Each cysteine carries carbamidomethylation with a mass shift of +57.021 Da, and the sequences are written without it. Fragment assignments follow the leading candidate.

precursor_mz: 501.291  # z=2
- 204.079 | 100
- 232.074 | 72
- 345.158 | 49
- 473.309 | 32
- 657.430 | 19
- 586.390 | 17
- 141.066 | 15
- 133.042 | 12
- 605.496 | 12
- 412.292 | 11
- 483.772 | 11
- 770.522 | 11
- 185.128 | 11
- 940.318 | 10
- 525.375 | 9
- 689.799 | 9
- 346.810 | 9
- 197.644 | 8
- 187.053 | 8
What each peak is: y4+ (473.309) | y5+ (586.390) | y6+ (657.430) | y7+ (770.522) | b2+ (232.074) | b3+ (345.158) | a1+ (133.042) | a2+ (204.079) | AL internal (185.128) | AIKV internal (412.292)
Likeliest peptide: CALAIKVNL
Confidence: very high
Modified residues: only the fixed ones; Elemental formula: C44H80N12O12S; Calculated mass: 1000.5739 Da; Share of listed intensity explained: 79%; Cleavages seen: 4 of 8; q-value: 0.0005; Order not shown by the fragments: C1-A2, K6-L9

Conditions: Derived from Mus musculus. Sample conditions: strain: HEK293T (expression host); material: purified recombinant ADAMTSL2-Myc-6xHis protein. Digestion: chymotrypsin. Spectra were recorded on Q Exactive using HCD fragmentation.